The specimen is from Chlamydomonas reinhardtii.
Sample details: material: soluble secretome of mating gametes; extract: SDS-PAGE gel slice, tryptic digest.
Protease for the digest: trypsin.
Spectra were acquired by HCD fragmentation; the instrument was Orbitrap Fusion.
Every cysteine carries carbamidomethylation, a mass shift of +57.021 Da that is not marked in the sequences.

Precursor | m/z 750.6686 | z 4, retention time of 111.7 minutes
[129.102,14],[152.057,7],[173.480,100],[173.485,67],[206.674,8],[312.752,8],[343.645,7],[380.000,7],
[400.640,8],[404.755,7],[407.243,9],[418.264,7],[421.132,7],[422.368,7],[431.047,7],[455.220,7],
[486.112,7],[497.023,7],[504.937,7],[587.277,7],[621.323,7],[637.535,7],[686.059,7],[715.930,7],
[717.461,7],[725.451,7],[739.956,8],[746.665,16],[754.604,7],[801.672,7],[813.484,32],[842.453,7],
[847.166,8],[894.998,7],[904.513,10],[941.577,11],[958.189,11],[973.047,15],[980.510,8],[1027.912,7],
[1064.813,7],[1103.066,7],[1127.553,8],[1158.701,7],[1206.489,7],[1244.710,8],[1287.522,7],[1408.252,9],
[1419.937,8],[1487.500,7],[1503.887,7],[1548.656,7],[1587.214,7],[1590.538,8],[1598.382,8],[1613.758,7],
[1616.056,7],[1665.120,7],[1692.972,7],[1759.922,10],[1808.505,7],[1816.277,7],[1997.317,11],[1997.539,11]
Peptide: KDSGNIDILVHSLANGPEVVKPLLEVSR, possible, 60%
Measured neutral mass: 2998.645 Da
Fragment annotation: {"813.48": "y7", "973.05": "y18++", "941.58": "y8", "904.51": "y17++", "407.24": "y7++", "980.51": "b19++"}